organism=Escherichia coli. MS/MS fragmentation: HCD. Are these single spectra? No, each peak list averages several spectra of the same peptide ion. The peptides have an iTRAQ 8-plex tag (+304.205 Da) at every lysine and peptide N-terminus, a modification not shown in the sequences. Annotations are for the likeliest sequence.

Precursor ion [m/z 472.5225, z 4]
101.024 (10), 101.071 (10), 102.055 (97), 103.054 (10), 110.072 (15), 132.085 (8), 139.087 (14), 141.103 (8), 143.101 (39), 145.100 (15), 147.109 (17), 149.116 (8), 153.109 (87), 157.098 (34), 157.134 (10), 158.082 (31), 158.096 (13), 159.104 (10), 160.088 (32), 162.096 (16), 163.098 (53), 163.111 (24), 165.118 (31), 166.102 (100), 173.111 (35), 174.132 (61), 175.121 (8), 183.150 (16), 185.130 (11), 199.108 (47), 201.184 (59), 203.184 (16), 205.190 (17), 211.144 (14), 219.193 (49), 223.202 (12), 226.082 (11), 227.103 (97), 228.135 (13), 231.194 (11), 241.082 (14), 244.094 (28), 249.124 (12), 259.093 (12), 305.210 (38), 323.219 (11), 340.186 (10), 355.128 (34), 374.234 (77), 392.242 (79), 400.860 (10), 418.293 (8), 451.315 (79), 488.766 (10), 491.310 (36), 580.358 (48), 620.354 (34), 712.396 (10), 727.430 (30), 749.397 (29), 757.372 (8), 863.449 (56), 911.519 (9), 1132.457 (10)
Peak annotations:
imm E 102.055
intact tag 305.210
b1 392.242
y1 451.315
b2 491.310
y2 580.358
b3 620.354
y3 727.430
b4 749.397
b5 863.449
Likeliest peptide: SVEENLALFEK
Probability: 99%
Modifications: only the fixed ones; Monoisotopic mass: 1886.0611 Da; Share of listed intensity explained: 28%; Bonds covered: 8 of 10; Protein: Glutamine--tRNA ligase (glnS, P00962); Position in protein: 150-160; Stretches of unproven order: L6-L8